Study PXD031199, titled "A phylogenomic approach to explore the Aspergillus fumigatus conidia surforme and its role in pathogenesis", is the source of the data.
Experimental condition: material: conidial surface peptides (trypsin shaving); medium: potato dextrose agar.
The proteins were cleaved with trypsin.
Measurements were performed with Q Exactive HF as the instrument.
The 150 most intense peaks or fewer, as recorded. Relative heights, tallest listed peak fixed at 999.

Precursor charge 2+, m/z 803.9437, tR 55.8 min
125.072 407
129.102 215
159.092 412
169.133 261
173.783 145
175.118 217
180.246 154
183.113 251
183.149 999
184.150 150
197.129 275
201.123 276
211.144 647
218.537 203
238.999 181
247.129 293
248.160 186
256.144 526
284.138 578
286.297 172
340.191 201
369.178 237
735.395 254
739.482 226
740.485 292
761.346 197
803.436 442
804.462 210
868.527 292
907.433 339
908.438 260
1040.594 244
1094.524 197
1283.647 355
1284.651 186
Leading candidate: LPIENGDEPLQILR
ID confidence: highly likely
Chemical formula: C71H119N19O23 | Monoisotopic mass: 1605.8726 Da | Mass error: +0.1 ppm | Bonds covered: 5 of 13 | Protein match: 6-phosphogluconolactonase (ALT_4358, A0AAN5YU54) | Termini: one end was not made by the enzyme
Peak labels: 183.149 (a(2)); 211.144 (b(2)); 1283.647 (y(11)); 868.527 (y(7)); 739.482 (y(6)); 175.118 (y(1)); 1284.651 (y(11)+i)